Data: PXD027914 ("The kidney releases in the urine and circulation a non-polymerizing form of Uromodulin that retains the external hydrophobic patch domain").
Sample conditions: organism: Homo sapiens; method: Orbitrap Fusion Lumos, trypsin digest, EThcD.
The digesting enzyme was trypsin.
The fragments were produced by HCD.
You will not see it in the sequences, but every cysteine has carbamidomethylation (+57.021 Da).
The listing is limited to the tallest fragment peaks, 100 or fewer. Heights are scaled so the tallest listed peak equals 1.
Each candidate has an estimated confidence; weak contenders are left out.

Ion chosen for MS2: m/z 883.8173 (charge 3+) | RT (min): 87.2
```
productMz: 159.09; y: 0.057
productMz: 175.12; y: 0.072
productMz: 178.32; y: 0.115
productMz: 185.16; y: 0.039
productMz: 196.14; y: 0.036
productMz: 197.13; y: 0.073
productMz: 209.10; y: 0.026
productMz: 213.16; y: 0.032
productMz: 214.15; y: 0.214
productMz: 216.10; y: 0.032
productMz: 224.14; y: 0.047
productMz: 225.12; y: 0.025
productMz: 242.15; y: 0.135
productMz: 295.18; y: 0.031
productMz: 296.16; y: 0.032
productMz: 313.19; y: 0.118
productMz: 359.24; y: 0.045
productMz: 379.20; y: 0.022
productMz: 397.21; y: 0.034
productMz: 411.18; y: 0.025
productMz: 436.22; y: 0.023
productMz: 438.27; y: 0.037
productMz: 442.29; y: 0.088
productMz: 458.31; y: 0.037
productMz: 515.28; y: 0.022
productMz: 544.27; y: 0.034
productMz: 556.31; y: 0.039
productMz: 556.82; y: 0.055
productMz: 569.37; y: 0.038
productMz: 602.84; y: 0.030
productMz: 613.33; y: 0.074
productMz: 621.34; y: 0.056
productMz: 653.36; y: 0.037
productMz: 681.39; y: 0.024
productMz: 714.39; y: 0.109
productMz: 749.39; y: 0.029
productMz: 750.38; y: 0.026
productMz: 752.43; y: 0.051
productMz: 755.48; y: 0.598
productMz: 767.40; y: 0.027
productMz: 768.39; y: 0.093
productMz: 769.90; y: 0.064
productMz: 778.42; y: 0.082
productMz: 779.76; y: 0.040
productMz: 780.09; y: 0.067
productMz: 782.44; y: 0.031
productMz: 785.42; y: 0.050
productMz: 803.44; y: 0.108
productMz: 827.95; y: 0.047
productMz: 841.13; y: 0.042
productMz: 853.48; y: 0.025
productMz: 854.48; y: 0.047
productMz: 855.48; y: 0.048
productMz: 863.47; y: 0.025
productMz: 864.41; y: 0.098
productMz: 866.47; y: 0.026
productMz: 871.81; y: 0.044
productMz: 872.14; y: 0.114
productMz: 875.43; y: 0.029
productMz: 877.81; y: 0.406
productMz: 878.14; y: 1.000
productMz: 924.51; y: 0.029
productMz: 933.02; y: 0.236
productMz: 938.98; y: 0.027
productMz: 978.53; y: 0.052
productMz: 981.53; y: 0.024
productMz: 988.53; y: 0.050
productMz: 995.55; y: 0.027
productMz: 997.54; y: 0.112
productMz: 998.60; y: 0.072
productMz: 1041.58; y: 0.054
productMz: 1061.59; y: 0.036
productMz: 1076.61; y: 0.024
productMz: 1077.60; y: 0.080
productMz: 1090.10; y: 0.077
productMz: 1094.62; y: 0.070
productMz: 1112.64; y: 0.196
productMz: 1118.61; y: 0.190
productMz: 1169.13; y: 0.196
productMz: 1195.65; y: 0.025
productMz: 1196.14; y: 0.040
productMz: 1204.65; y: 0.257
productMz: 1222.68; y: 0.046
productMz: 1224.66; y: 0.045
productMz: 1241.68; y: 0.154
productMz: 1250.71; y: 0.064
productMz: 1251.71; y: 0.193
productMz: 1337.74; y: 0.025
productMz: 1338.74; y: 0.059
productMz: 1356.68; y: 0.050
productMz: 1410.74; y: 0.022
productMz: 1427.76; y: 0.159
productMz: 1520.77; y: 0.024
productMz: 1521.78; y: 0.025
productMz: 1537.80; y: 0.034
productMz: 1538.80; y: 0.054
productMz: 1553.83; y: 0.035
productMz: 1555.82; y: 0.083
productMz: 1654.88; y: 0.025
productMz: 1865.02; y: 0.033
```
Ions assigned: 175.12: y1 +R | 359.24: y3 +AL | 458.31: y4 +V | 755.48: y7 +PTV | 442.29: y8^2 +K | 998.60: y9 +D | 1112.64: y10 +N | 556.82: y10^2 | 1241.68: y11 +E | 621.34: y11^2 | 1427.76: y12 +W | 714.39: y12^2 | 1555.82: y13 +Q | 778.42: y13^2 | 1654.88: y14 +V | 827.95: y14^2 | 1865.02: y16 +PL | 933.02: y16^2 | 997.54: y17^2 +E | 1061.59: y18^2 +K | 1090.10: y19^2 +G | 1118.61: y20^2 +G | 1169.13: y21^2 +T | 779.76: y21^3 | 1204.65: y22^2 +A | 803.44: y22^3 | 841.13: y23^3 +L | 242.15: b2 +QL | 313.19: b3 +A | 785.42: b8 | 995.55: b10 +PL | 1094.62: b11 +V | 1222.68: b12 +Q | 1537.80: b14 +WE | 1224.66: y11-17 | 1410.74: y12-17 | 1538.80: y13-17 | 769.90: y13-17^2 | 924.51: y16-17^2 | 988.53: y17-18^2 | 1195.65: y22-18^2 | 1196.14: y22-17^2 | 224.14: b2-18 | 225.12: b2-17 | 295.18: b3-18 | 296.16: b3-17 | 397.21: b4-17 | 767.40: b8-18 | 768.39: b8-17 | 978.53: b10-17 | 1076.61: b11-18 | 1077.60: b11-17 | 602.84: b12-18^2 | 1520.77: b14-17 | 938.98: b17-18^2 | 214.15: a2 | 877.81: prec-18^3 | 878.14: prec-17^3 | 185.16: int(LV-28) | 213.16: int(LV) | 216.10: int(TGG) | 438.27: int(PLVQ) | 159.09: Imm-W | 780.09: y21^3+i | 1521.78: b14-17+i
Proposed peptides:
1. QLATGGKEPLVQWENDKPTVVALR - 0.99
Elemental formula: C118H193N33O36 | Precursor mass error: +0.6 ppm | Explained intensity: 79% | Bond coverage: 19 of 23